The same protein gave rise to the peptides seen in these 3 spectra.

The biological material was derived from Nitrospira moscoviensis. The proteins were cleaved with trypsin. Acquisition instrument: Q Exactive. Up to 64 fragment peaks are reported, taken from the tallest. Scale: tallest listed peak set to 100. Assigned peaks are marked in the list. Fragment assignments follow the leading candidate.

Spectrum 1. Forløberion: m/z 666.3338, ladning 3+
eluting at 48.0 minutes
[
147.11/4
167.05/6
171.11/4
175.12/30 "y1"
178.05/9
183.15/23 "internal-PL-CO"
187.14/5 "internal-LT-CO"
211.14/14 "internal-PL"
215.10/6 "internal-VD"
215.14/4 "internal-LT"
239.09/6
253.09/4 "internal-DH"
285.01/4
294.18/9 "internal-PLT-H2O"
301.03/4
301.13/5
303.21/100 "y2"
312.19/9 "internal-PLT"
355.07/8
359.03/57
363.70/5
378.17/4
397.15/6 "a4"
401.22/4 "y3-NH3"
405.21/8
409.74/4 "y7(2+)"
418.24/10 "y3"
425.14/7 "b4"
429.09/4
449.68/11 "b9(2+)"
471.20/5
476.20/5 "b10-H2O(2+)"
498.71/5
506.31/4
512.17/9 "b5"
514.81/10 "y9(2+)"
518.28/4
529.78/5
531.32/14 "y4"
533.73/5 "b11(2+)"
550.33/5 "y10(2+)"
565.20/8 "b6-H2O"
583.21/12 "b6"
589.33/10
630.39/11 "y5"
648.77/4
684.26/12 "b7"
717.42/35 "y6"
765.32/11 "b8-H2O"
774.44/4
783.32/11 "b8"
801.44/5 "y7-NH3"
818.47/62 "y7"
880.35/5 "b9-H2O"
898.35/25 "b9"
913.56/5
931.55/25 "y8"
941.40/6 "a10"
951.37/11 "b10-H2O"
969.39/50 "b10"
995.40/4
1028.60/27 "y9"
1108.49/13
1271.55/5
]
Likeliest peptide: GDDHSATVDAPLTSVIDKR
How sure: near certain

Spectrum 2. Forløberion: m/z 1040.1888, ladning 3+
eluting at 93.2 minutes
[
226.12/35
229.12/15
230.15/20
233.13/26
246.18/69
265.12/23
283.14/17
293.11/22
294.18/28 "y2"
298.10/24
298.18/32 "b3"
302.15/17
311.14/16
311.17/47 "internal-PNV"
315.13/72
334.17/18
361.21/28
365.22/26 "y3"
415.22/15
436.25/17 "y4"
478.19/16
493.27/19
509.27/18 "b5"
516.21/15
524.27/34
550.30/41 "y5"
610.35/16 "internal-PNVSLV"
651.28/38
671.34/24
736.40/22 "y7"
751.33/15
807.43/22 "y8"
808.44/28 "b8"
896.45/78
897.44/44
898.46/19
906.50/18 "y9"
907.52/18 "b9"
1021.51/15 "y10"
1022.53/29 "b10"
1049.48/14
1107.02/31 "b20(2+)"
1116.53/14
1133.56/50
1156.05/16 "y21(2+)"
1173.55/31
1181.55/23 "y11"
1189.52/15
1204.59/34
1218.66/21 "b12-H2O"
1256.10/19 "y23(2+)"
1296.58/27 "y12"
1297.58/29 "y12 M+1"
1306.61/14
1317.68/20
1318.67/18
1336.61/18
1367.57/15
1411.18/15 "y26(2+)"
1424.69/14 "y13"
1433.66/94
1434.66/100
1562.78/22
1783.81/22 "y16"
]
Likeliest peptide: VPTPNVSLVDLTVETEKDC[+57.0215]DVASVNAAFK
How sure: near certain

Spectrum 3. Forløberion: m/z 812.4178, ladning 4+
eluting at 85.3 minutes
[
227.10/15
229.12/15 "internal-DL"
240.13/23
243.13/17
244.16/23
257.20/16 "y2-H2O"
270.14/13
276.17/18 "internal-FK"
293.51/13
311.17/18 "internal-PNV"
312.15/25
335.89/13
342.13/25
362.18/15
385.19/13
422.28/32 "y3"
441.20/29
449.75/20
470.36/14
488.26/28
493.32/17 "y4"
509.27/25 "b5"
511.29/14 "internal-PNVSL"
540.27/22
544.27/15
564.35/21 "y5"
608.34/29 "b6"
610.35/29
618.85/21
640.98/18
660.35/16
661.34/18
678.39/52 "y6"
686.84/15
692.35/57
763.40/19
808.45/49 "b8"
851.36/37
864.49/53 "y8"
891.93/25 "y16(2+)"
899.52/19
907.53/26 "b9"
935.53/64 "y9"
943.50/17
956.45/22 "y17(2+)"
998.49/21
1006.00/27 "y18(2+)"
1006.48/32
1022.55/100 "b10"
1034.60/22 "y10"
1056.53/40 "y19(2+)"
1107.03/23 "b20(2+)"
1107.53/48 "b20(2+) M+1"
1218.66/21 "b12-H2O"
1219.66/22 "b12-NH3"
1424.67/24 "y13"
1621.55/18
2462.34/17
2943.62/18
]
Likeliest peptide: VPTPNVSLVDLTVETEKDC[+57.0215]DVASVNAAFKK
How sure: near certain

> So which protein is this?
Glyceraldehyde-3-phosphate dehydrogenase (gapA, A0A0K2G8Y1).

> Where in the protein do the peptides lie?
VPTPNVSLVDLTVETEKDCDVASVNAAFK (234-262), VPTPNVSLVDLTVETEKDCDVASVNAAFKK (234-263), GDDHSATVDAPLTSVIDKR (287-305).

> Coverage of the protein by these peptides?
49 of its 337 residues (15%).